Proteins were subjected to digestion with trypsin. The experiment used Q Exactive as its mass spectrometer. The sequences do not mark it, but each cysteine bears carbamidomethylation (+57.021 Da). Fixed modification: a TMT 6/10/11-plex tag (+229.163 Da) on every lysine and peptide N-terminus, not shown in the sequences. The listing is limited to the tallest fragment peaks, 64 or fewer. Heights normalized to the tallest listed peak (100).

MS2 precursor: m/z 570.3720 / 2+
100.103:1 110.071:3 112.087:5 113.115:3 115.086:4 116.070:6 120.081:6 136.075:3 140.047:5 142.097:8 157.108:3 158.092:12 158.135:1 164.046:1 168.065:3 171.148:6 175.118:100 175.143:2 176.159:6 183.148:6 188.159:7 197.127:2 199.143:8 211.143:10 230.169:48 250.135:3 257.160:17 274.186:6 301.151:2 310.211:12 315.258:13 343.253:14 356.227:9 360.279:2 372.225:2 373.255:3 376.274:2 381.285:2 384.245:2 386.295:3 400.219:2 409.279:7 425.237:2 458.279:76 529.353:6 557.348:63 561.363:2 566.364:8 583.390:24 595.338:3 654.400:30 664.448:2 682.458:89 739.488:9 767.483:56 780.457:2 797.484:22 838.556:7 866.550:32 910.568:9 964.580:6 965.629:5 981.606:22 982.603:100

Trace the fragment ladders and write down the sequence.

Charge 2+ and m/z 570.3720 put the neutral mass of the precursor at 1138.729 Da.

We read the y series from the C-terminus, starting from water plus a proton (19.018):
y1 175.118: +156.100 = R
y2 274.186: +99.068 = V
y3 373.255: +99.069 = V
y5 583.390: +210.135 = a gap (could be L/I + P, in either order)
y6 682.458: +99.068 = V
y7 797.484: +115.026 = D
The gap from the last y ion to the whole peptide (MH+) is 342.25, which corresponds to L/I with the terminal +229.16

b ions: N-terminus first, starting mass one proton (1.007):
b1 343.253: +342.246 = L/I with the terminal +229.16
b2 458.279: +115.026 = D
b3 557.348: +99.069 = V
b4 654.400: +97.052 = P
b5 767.483: +113.083 = L/I
b6 866.550: +99.067 = V
The whole peptide (MH+ - H2O) lies 255.18 above the last b ion, matching a gap (could be R + V, in either order)

The assignment is LDVPIVVR, and calculation gives its mass as 1138.728 Da. The steps do not tell L from I, so the letters chosen there are not shown by the ladders.

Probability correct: 99%
Assigned peaks: 112.09 -> immonium R-NH3; 157.11 -> y1-H2O; 158.09 -> y1-NH3; 171.15 -> int VV-CO; 175.12 -> y1; 183.15 -> int PI-CO; 197.13 -> int VP; 199.14 -> int VV; 211.14 -> int PI; 230.17 -> cleaved tag; 257.16 -> y2-NH3; 274.19 -> y2; 310.21 -> int VPI; 315.26 -> a1; 343.25 -> b1; 356.23 -> y3-NH3; 373.26 -> y3; 409.28 -> int VPIV; 425.24 -> int DVPI; 458.28 -> b2; 529.35 -> a3; 557.35 -> b3; 561.36 -> p-H2O^2+; 566.36 -> y5-NH3; 583.39 -> y5; 654.40 -> b4; 682.46 -> y6; 739.49 -> a5; 767.48 -> b5; 780.46 -> y7-NH3; 797.48 -> y7; 838.56 -> a6; 866.55 -> b6